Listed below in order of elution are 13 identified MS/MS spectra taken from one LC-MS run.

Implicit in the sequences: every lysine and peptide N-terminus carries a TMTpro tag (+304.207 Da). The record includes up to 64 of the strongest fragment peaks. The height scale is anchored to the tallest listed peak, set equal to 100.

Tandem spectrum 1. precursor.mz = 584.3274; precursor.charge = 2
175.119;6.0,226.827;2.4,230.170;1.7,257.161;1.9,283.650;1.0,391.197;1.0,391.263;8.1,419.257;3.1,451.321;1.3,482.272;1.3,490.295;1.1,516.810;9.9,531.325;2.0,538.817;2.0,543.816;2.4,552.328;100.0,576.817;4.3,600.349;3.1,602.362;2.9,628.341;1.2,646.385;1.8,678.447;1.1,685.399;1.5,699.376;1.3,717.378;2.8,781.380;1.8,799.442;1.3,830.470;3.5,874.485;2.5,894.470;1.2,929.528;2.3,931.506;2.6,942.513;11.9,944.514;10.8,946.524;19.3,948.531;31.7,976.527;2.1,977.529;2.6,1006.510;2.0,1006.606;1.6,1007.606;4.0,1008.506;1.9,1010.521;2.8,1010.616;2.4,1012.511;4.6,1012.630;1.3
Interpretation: NM(ox)AGSLVR (90%)
Annotated peaks: y1 175.12, y2-17 257.16, a1 391.26, b1 419.26, y5 531.33, precursor-64^2 552.33, y6 602.36, y7-64 685.40, b5 781.38, b6-64 830.47, b6 894.47

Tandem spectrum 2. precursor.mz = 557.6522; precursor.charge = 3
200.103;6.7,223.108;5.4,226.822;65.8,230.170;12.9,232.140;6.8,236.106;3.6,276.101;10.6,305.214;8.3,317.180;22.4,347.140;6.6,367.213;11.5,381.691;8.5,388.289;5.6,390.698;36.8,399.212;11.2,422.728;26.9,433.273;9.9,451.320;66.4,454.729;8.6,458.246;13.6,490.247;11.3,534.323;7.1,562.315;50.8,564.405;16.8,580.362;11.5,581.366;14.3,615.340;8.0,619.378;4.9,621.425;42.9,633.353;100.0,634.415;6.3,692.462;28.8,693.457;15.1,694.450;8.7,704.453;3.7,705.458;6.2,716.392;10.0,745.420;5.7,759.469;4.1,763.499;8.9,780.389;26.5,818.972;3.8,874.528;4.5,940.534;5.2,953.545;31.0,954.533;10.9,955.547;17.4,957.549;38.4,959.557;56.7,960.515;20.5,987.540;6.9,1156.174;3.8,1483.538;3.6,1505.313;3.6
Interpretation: GAEAM(ox)QAAGLK (99%)
Annotated peaks: int(AAG) 200.10, whole tag 305.21, int(AM(ox)Q) 347.14, b2 433.27, y1 451.32, a3 534.32, b3 562.32, y2 564.41, b4-18 615.34, y3 621.43, b4 633.35, y4 692.46, b5-64 716.39, y5 763.50, b5 780.39, y6-17 874.53

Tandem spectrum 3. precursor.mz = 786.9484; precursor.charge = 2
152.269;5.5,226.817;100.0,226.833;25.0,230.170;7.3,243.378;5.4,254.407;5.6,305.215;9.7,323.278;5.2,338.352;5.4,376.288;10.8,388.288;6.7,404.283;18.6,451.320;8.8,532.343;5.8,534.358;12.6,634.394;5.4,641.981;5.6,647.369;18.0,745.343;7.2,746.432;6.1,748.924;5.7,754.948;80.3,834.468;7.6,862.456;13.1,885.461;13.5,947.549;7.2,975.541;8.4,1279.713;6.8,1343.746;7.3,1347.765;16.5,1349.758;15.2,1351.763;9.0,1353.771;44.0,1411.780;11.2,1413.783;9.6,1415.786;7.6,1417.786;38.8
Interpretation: VQDSQLM(ox)K (90%)
Annotated peaks: whole tag 305.22, a1 376.29, b1 404.28, y1 451.32, b2 532.34, y2-64 534.36, b3 647.37, precursor-64^2 754.95, a5 834.47, b5 862.46, a6 947.55, b6 975.54

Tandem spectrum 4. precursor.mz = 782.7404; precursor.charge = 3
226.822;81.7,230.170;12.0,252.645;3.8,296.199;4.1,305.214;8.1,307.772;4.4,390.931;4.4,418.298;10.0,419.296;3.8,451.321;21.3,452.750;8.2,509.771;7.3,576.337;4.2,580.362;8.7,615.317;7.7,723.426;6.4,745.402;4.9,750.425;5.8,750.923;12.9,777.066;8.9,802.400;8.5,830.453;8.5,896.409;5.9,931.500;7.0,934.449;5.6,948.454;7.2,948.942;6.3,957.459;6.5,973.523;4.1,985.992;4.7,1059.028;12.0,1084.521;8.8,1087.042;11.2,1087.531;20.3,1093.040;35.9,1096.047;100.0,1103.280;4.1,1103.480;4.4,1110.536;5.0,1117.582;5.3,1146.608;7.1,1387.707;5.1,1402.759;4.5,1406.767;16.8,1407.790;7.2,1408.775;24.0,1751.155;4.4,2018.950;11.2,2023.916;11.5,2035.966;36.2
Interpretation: ANNSGRNPNWTSYEK (99%)
Annotated peaks: whole tag 305.21, y1 451.32, b6^2 452.75, b7^2 509.77, a3 576.34, y2 580.36, b9^2 615.32, precursor-17^3 777.07, b12^2 802.40, y4 830.45, y5 931.50, b14^2 948.45, y14^2 985.99, y6 1117.58

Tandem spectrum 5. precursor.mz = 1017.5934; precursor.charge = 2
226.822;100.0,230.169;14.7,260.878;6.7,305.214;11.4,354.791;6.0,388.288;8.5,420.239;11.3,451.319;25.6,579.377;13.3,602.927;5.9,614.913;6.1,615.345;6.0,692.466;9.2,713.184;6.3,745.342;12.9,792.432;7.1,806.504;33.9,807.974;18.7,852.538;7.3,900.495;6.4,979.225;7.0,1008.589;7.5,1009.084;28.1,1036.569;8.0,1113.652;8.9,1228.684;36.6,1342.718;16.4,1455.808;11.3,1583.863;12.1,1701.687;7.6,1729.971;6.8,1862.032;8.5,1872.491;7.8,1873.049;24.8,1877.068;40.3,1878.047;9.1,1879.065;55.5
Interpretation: DKNFDNIQK (99%)
Annotated peaks: whole tag 305.21, b1 420.24, y1 451.32, y2 579.38, y3 692.47, b8^2 792.43, y4 806.50, y8^2 807.97, b2 852.54, precursor-18^2 1008.59, precursor-17^2 1009.08, b4 1113.65, b5 1228.68, b6 1342.72, b7 1455.81, b8 1583.86

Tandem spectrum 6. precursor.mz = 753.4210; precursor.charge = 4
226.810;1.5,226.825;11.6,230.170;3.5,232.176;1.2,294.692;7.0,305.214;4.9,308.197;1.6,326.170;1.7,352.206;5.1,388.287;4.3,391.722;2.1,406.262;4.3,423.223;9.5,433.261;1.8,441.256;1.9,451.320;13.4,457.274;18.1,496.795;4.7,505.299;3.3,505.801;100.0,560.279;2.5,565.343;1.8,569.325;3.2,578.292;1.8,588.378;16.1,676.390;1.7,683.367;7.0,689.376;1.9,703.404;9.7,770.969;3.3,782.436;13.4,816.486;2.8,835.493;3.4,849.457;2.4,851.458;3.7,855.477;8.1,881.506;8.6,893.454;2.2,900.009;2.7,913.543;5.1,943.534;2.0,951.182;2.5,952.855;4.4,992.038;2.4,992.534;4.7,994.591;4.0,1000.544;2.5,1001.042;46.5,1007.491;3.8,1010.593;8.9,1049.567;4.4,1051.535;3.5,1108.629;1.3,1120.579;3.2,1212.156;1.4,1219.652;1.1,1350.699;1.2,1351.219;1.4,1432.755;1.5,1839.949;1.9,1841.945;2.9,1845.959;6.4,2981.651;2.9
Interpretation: TYGGVVLNKEESDPPIDHK (99%)
Annotated peaks: y2^2 294.69, whole tag 305.21, int(PPI) 308.20, int(PID) 326.17, y3^2 352.21, b1 406.26, int(DPPI) 423.22, y1 451.32, y5^2 457.27, y6-18^2 496.80, y6^2 505.80, int(PPIDH) 560.28, b2 569.33, y2 588.38, int(NKE) 676.39, b4 683.37, y3 703.40, b9^2 770.97, b5 782.44, y4 816.49, b10^2 835.49, b6 881.51, b11^2 900.01, y5 913.54, b12^2 943.53, b13-18^2 992.04, b13-17^2 992.53, b7 994.59, b13^2 1001.04, y6 1010.59, b14^2 1049.57, b8 1108.63, b17^2 1212.16

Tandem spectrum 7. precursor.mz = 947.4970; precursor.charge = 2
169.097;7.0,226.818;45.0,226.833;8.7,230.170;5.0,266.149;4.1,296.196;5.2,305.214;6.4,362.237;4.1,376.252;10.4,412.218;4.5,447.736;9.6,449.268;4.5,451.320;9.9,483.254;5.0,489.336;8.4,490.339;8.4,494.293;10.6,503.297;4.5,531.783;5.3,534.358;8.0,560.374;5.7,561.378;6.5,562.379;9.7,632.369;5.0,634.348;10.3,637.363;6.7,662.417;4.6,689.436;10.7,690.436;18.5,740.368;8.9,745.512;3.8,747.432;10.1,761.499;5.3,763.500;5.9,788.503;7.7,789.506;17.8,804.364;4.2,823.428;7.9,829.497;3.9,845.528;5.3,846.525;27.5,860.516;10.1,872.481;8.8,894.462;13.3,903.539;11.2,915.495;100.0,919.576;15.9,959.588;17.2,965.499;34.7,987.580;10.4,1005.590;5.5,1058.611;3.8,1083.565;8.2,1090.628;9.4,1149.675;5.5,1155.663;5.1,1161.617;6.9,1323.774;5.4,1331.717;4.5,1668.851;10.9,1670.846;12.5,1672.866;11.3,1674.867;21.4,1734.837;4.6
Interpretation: GSANILVMPNM(ox)EAAR (90%)
Annotated peaks: whole tag 305.21, b1 362.24, b2 449.27, b4 634.35, y7-64 740.37, b5 747.43, y7 804.36, b6 860.52, precursor-64^2 915.50, b7 959.59, y10-64 1083.57, b8 1090.63
Apparently also in the isolation window: FGQGEAAPVVAPAPAPAPEVQTK (3+), giving y1 451.32, b3 637.36, b5 823.43, b6 894.46, b7 965.50, y6 1005.59, b9 1161.62

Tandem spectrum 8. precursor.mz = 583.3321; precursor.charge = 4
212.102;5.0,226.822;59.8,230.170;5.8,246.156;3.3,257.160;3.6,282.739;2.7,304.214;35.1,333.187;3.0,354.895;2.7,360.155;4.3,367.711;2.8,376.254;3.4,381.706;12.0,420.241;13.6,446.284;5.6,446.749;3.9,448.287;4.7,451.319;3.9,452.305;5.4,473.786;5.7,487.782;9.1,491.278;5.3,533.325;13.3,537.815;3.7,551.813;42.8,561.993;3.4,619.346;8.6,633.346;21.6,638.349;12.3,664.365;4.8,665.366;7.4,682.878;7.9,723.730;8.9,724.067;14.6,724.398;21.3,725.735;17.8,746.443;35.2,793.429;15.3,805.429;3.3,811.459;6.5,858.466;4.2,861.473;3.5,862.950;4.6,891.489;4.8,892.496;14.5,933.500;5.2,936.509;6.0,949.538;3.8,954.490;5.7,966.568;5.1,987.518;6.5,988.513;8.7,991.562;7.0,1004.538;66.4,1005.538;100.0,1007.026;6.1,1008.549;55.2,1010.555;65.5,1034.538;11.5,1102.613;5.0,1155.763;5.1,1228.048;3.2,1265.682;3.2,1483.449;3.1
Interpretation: RDGEIVQYVPFDKR (85%)
Annotated peaks: y2^2 304.21, b4^2 381.71, b6^2 487.78, y6^2 533.33, b7^2 551.81, b8^2 633.35, b9^2 682.88, b5-17 858.47, y5-17 949.54, y5 966.57, b7 1102.61, b8 1265.68

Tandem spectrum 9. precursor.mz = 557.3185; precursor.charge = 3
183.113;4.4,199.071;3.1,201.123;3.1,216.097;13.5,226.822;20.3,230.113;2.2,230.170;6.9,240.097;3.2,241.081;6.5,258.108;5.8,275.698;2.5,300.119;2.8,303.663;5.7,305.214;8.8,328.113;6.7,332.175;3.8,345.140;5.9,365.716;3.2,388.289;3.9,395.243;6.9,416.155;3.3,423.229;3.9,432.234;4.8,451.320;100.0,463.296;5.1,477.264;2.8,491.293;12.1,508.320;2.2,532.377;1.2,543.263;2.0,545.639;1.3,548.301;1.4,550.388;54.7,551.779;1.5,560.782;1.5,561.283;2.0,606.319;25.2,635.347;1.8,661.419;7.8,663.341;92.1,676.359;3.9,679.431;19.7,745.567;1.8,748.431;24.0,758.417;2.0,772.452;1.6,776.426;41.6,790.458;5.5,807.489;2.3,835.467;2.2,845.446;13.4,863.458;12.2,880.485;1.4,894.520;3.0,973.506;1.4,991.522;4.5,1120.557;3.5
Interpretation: WDGLSQEVK (99%)
Annotated peaks: int(LS-18) 183.11, int(LS) 201.12, int(SQ) 216.10, int(QE-28) 230.11, int(QE-18) 240.10, int(QE) 258.11, y2^2 275.70, whole tag 305.21, int(SQE) 345.14, y4-18^2 395.24, y1 451.32, a1 463.30, b1 491.29, y2-18 532.38, y2 550.39, b2 606.32, a3 635.35, y3-18 661.42, b3 663.34, y3 679.43, a4 748.43, b4-18 758.42, b4 776.43, y4-17 790.46, y4 807.49, a5 835.47, b5-18 845.45, b5 863.46, y5 894.52, b6-18 973.51, b6 991.52, b7 1120.56

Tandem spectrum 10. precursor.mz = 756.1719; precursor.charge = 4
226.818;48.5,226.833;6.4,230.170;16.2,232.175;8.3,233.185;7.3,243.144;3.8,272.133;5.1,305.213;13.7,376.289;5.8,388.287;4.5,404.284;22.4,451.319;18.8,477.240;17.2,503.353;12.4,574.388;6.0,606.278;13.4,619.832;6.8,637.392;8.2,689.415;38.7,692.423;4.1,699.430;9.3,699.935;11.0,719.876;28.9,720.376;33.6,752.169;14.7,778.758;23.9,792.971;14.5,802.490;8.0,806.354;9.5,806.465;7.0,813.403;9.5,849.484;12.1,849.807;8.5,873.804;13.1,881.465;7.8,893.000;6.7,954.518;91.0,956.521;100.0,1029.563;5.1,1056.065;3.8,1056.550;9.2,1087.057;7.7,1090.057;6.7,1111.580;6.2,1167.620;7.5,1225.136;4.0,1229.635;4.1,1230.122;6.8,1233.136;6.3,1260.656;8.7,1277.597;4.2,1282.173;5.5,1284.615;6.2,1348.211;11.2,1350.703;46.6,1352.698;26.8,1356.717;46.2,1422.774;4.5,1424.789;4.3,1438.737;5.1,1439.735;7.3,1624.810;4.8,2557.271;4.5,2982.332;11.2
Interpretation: VVADLYKADAEKAEETSNR (99%)
Annotated peaks: y2-17 272.13, whole tag 305.21, a1 376.29, b1 404.28, y4 477.24, b2 503.35, b3 574.39, y5 606.28, y8^2 619.83, b4 689.42, b7^2 699.43, b7^2 iso1 699.94, y10^2 719.88, y10^2 iso1 720.38, b5 802.49, y7 806.35, y9-17 1350.70, y10 1438.74, y10 iso1 1439.74, y12 1624.81

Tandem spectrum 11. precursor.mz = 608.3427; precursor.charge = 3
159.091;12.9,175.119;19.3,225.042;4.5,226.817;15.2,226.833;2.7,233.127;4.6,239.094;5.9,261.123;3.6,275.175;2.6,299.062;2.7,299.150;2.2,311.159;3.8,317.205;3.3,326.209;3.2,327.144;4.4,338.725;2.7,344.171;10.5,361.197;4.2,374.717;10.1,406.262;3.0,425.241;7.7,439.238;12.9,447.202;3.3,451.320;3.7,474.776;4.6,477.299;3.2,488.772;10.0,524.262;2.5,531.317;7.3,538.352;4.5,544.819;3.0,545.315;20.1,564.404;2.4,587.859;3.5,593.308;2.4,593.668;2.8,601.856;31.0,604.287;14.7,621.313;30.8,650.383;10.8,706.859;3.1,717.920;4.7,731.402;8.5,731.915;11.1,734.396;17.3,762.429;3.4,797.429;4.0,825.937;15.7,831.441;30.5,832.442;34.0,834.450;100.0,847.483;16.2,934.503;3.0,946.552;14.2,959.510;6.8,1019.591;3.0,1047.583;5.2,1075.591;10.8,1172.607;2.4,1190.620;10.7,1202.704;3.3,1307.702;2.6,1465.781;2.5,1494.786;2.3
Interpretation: TARDEVILPYWR (99%)
Annotated peaks: immonium W 159.09, y1 175.12, int(PY-28) 233.13, int(PY) 261.12, y4^2 311.16, b3^2 317.21, y2-17 344.17, y2 361.20, b4^2 374.72, b1 406.26, b5^2 439.24, int(PYW) 447.20, b2 477.30, b6^2 488.77, y3 524.26, b7^2 545.32, b8^2 601.86, y4-17 604.29, y4 621.31, b9^2 650.38, b4-17 731.40, b10^2 731.92, y5 734.40, y6 847.48, y7 946.55, b6-17 959.51, y8 1075.59, y9-18 1172.61, y9 1190.62, b8 1202.70

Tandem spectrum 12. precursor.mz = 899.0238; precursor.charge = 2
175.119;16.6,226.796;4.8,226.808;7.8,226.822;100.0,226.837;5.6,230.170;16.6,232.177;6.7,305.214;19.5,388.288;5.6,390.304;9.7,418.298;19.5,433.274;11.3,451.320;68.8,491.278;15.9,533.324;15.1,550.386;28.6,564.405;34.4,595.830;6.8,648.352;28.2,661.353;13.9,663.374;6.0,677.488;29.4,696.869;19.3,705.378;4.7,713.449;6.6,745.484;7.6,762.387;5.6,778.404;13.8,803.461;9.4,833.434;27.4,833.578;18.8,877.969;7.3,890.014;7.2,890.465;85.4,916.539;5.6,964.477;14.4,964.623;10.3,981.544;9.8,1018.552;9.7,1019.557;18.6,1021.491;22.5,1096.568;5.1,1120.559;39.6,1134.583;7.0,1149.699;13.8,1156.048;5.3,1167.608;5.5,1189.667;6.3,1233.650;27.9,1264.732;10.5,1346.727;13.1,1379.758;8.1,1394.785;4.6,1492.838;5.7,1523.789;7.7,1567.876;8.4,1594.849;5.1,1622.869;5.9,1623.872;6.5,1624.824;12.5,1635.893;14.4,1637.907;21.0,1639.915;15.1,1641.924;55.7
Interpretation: IDDGQMGVILK (99%)
Annotated peaks: whole tag 305.21, a1 390.30, b1 418.30, y1 451.32, b2 533.32, y2 564.41, b3 648.35, y3 677.49, b4 705.38, b5 833.43, y5 833.58, precursor-18^2 890.01, b6 964.48, y6 964.62, b7 1021.49, b8 1120.56, y8 1149.70, b9 1233.65, y9 1264.73, b10 1346.73, y10 1379.76

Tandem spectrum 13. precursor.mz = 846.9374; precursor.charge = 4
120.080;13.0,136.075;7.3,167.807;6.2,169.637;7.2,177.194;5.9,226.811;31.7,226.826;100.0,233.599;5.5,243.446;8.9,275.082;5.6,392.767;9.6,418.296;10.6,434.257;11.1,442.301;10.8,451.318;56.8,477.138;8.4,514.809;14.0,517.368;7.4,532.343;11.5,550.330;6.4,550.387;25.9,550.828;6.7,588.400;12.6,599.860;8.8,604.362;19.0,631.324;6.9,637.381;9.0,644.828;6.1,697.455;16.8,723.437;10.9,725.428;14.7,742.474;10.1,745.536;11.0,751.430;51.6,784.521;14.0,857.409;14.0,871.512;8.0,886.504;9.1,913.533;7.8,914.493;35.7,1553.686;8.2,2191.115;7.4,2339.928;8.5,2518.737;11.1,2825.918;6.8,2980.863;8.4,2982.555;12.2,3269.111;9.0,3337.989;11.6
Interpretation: EIGFYPVGTGPYELDTWNQTDFVK (90%)
Annotated peaks: immonium F 120.08, immonium Y 136.08, b1 434.26, y1 451.32, y2 550.39, b3 604.36, y3 697.46, a4 723.44, b4 751.43, a5 886.50, y5 913.53, b5 914.49

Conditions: The digesting enzyme was trypsin. Tandem mass spectra were obtained on Orbitrap Fusion Lumos.